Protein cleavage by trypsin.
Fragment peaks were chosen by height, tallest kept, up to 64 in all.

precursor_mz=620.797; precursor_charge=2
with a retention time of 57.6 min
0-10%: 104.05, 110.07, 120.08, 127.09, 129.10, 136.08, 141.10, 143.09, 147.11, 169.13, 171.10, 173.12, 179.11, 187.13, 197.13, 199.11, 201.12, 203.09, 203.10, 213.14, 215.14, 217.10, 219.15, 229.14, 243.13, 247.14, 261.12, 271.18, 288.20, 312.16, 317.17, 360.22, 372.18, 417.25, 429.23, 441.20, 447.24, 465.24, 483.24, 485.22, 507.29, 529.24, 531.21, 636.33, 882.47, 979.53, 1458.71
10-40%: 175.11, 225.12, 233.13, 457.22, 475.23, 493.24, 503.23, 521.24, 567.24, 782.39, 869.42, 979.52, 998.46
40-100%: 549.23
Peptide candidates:
  [+42.0106]-SIESYAMELR [0.99]
Modifications: acetylation on the N-terminus | Calculated monoisotopic mass: 1239.5805 Da | Explained intensity: 24% | Measured neutral mass: 1239.579 Da
Ions assigned: 288.20 = y2 | 417.25 = y3 | 782.39 = y6 | 869.42 = y7 | 998.46 = y8 | 243.13 = b2 | 372.18 = b3 | 271.18 = y2-NH3 | 225.12 = b2-H2O | 441.20 = b4-H2O | 215.14 = a2 | 104.05 = M immonium | 136.08 = Y immonium